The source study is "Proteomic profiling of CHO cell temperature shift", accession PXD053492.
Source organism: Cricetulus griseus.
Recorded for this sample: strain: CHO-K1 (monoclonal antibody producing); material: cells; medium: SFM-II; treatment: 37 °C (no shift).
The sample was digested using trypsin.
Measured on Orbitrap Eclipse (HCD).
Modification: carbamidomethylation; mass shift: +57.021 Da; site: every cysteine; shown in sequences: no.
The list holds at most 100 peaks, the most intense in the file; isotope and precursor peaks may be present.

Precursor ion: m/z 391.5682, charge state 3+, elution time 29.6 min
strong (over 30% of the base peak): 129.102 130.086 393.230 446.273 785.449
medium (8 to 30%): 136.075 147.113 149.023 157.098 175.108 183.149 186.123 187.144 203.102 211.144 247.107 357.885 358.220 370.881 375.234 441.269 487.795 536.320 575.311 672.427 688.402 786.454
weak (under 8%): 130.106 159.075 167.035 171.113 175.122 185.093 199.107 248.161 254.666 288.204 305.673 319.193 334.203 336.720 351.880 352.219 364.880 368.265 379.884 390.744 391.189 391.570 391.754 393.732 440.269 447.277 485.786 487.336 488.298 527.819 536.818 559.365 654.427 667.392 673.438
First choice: TPSSKPTILTK [firm, 98%]
Mods: none; Error: +1.3 ppm; Share of listed intensity explained: 35%; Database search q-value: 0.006; Neutral mass: 1171.683 Da; Order not fixed by the main ion series: S3-K5, P6-L9
Fragment ions: y1-H2O at 129.102 | y1-NH3 at 130.086 | y10+++ at 357.885 | y10++ at 536.320 | y9++ at 487.795 | y6 at 672.427 | y10+++ isotope at 358.220 | y1 at 147.113 | y10++ isotope at 536.818 | y6-H2O at 654.427 | a2 at 171.113 | b2 at 199.107 | y10-NH3++ at 527.819 | y2 at 248.161 | y9++ isotope at 488.298 | y6++ at 336.720 | y1-H2O isotope at 130.106 | precursor+++ at 391.570
Likely also present: TTGKPIEASIR, 3+, precursor 391.56. Ions: b2 at 203.102 | y2 at 288.204 | y3 at 375.234 | y4 at 446.273 | y5 at 575.311 | y6 at 688.402 | y7 at 785.449